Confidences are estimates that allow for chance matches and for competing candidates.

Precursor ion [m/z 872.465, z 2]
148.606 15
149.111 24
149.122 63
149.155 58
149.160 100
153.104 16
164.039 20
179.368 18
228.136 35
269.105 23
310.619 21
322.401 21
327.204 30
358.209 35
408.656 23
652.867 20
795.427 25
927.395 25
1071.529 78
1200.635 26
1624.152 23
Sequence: LNVFAKPEATEVSPNK
ID confidence: probable, 90%
Formula: C78H126N20O25
Monoisotopic mass: 1742.9203 Da
Matched intensity: 29%
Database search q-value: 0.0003
Protein match: Basal cell adhesion molecule (BCAM, P50895)
Species: Homo sapiens
Observed mass: 1742.915 Da
Order not shown by the fragments: L1-N2, F4-K6, P7-E11, V12-S13, P14-K16
Assigned peaks: b(2)+ at 228.136 | b(3)+ at 327.204 | y(3)+ at 358.209 | y(10)+ at 1071.529 | b(11)+ at 1200.635

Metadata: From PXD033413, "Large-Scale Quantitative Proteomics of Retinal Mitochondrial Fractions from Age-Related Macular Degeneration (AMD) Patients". The sample comes from Homo sapiens. The sample: material: retinal pigment epithelium, organelle-enriched fraction; clinical group: no AMD (Minnesota Grading System stage 1). Protease for the digest: trypsin. MS instrument: Orbitrap Fusion Lumos.